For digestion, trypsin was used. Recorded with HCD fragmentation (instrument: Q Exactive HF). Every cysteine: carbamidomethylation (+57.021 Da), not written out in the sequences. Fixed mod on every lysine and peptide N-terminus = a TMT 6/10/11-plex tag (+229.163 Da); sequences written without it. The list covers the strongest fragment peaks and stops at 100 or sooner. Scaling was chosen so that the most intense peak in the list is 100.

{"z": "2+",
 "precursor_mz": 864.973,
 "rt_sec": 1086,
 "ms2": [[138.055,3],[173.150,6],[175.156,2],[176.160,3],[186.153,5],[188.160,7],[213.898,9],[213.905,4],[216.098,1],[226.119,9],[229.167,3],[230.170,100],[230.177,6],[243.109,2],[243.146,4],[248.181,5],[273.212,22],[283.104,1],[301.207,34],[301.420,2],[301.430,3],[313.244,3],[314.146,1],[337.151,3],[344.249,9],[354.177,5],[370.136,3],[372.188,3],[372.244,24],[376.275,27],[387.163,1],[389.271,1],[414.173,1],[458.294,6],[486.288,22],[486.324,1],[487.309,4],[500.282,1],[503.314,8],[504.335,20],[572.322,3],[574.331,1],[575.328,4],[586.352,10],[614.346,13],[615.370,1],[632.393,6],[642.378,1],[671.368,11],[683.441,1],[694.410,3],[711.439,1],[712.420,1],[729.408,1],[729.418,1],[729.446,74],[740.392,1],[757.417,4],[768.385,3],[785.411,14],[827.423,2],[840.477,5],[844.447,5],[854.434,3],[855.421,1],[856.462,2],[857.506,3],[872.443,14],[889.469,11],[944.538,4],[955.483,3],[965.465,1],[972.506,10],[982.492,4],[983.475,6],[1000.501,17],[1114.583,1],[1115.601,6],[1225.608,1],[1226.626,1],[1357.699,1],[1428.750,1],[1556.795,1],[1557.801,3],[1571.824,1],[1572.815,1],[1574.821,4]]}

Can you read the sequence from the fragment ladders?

Precursor m/z 864.973 at 2+ works out to 1727.931 Da neutral mass.

y-ion ladder, read starting at the C-terminus, from H2O plus a proton (19.018):
y1 376.275: +357.257 = K(+229.16)
y2 504.335: +128.060 = Q
y3 632.393: +128.058 = Q
y4 729.446: +97.053 = P
y5 857.506: +128.060 = Q
y6 944.538: +87.032 = S
y8 1115.601: +171.063 = a gap (could be G + N, in either order)
y10 1357.699: +242.098 = a gap (could be N + Q, in either order)
y11 1428.750: +71.051 = A
How far from the last y ion to MH+? 300.19 = A with the terminal +229.16

We read the b series from the N-terminus, starting from a proton (1.007):
b1 301.207: +300.200 = A with the terminal +229.16
b2 372.244: +71.037 = A
b3 486.288: +114.044 = N
b4 614.346: +128.058 = Q
b5 671.368: +57.022 = G
b6 785.411: +114.043 = N
b7 872.443: +87.032 = S
b8 1000.501: +128.058 = Q
b10 1225.608: +225.107 = a gap (could be P + Q, in either order)
Step from the last b ion to MH+ less water: 485.32 = a gap (could be K(+229.16) + Q, in either order)

Matched peptide: AANQGNSQPQQK. Calculated mass: 1727.932 Da.

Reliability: 99%
Peak identities:
376.275,y1
504.335,y2
632.393,y3
729.446,y4
857.506,y5
944.538,y6
1115.601,y8
1357.699,y10
1428.750,y11
301.207,b1
372.244,b2
486.288,b3
614.346,b4
671.368,b5
785.411,b6
872.443,b7
1000.501,b8
1225.608,b10
486.324,y2-H2O
487.309,y2-NH3
615.370,y3-NH3
711.439,y4-H2O
712.420,y4-NH3
840.477,y5-NH3
1226.626,y9-NH3
768.385,b6-NH3
854.434,b7-H2O
855.421,b7-NH3
982.492,b8-H2O
983.475,b8-NH3
273.212,a1
344.249,a2
458.294,a3
586.352,a4
757.417,a6
844.447,a7
972.506,a8
856.462,prec-NH3²⁺
216.098,int SQ
226.119,int QP
243.109,int NQ
314.146,int ANQ
354.177,int QPQ
387.163,int QGNS
414.173,int NQGN
230.170,whole tag